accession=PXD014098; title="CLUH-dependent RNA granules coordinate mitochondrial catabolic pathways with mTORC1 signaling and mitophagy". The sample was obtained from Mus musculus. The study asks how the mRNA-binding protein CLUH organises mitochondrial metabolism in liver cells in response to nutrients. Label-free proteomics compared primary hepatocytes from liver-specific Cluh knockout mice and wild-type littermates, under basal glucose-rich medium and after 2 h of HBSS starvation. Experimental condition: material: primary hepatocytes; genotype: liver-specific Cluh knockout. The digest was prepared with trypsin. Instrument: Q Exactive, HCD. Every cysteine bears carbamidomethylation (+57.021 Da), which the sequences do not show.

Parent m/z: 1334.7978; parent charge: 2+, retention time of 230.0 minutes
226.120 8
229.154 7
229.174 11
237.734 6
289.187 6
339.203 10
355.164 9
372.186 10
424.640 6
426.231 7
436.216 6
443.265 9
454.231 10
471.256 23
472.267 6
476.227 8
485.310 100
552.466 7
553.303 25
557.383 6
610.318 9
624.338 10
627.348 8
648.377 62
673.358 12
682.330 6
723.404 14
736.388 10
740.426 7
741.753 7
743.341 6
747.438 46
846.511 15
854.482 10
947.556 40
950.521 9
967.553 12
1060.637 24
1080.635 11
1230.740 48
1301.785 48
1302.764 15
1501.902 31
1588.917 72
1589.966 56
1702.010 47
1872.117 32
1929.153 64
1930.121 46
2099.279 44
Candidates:
1. SNLGVVGLGGLISSLAGLLTVVYPQLK [90%]
Elemental formula: C123H210N30O35; Calculated mass: 2667.5575 Da; Mass error: +8.8 ppm; Backbone bonds with an ion: 18 of 26; From protein: Peroxisomal membrane protein 11A (Pex11a, Q9Z211); Taxon: Mus musculus; Neutral mass: 2667.581 Da; Order taken from the database: S1-G4, S14-L15, G17-L18, P24-K27
Peak labels: 226.120 -> internal-PQ, 339.203 -> internal-PQL, 355.164 -> b4-17, 372.186 -> b4, 454.231 -> b5-17, 471.256 -> b5, 485.310 -> y4, 553.303 -> b6-17, 610.318 -> b7-17, 627.348 -> b7, 648.377 -> y5, 723.404 -> b8-17, 740.426 -> b8, 747.438 -> y6, 846.511 -> y7, 854.482 -> b10, 947.556 -> y8, 950.521 -> b11-17, 967.553 -> b11, 1060.637 -> y9, 1080.635 -> b12, 1230.740 -> y11, 1301.785 -> y12, 1501.902 -> y14, 1588.917 -> y15, 1702.010 -> y16, 1872.117 -> y18, 1929.153 -> y19, 2099.279 -> y21